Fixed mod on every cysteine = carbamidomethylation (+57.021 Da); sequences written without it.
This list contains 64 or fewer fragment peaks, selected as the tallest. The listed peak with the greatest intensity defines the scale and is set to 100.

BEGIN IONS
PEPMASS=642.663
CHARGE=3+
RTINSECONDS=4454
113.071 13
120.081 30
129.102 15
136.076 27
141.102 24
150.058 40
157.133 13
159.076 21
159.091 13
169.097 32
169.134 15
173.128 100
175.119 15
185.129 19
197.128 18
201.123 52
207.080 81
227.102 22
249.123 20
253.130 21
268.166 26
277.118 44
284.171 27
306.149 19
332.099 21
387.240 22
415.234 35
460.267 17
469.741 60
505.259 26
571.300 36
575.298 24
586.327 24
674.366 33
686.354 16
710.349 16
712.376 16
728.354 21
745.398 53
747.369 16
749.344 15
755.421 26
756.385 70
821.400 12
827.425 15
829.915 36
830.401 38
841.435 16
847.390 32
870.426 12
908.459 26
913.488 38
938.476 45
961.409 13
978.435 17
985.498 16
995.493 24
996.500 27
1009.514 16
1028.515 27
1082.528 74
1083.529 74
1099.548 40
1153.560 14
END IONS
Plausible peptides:
- APVFPESVADGTIATWHK, 99%
Modifications: none
Chemical formula: C89H132N22O26
Theoretical neutral mass: 1924.9683 Da
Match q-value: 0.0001
Order taken from the database: A1-P2, P5-S7, G11-T12, I13-A14, T15-W16, H17-K18
Fragment annotation:
* 1083.529 = y10-NH3+i
* 1082.528 = y10-NH3
* 756.385 = y14(2+)
* 1099.548 = y10
* 913.488 = y8
* 829.915 = y15(2+)
* 571.300 = y4
* 415.234 = b4
* 169.097 = b2
* 120.081 = Imm-F
* 996.500 = b10-H2O+i
* 1028.515 = y9
* 284.171 = y2
* 755.421 = y6
* 268.166 = b3
* 141.102 = a2
* 995.493 = b10-H2O
* 387.240 = a4
* 728.354 = b7
* 747.369 = y14-H2O(2+)
* 710.349 = b7-H2O
* 827.425 = b8
* 129.102 = y1-H2O
* 1153.560 = b12-H2O
* 159.091 = Imm-W
* 821.400 = y15-NH3(2+)

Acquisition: The digesting enzyme was trypsin. The instrument in this experiment was LTQ Orbitrap; ions were fragmented by HCD.